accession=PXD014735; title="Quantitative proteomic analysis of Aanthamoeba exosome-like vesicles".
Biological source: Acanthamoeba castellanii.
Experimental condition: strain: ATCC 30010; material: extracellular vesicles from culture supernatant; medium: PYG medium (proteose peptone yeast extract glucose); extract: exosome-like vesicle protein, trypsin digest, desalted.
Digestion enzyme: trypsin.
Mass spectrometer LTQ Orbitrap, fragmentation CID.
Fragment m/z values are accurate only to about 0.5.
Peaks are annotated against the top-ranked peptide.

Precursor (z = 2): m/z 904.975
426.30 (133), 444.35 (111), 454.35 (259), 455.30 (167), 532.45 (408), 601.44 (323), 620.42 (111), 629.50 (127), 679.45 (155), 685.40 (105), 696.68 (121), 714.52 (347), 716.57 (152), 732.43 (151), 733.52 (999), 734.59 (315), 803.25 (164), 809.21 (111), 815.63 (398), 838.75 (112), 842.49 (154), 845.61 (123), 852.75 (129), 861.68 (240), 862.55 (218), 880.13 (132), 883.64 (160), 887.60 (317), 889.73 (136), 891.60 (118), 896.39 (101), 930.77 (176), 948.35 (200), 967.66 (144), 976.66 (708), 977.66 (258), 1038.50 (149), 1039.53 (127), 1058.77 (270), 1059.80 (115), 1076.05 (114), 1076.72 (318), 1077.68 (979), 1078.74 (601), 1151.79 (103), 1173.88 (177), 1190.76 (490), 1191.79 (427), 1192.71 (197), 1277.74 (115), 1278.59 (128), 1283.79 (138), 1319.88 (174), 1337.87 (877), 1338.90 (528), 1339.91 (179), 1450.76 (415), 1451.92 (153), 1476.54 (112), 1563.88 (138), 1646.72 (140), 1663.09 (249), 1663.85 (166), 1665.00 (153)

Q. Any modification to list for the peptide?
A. The answer is no.

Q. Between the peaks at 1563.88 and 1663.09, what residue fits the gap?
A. Here the gap is 99.21, a match for valine (V) with its residue mass of 99.07.

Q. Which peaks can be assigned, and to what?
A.
733.52,y6
1077.68,y9
1337.87,y11
976.66,y8
1078.74,y9 isotope
1338.90,y11 isotope
1190.76,y10
1191.79,y10 isotope
1450.76,b13 or y12
815.63,b8-18
714.52,b7-18
601.44,b6-18
1076.72,b10
734.59,y6 isotope
1058.77,b10-18
454.35,b5-18
977.66,y8 isotope
1663.09,b15
861.68,y7
1319.88,y11-18 or b12-17
716.57,y6-17
732.43,b7
1563.88,b14
1059.80,b10-18 isotope
444.35,a5
896.39,parent-18^2+

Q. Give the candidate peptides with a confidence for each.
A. SVDGIFLTDQPYNLVK
How sure: almost certain

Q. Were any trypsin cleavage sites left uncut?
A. None were missed.

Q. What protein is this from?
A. Carboxylic ester hydrolase (ACA1_183640, L8H9L6), residues 295 to 310.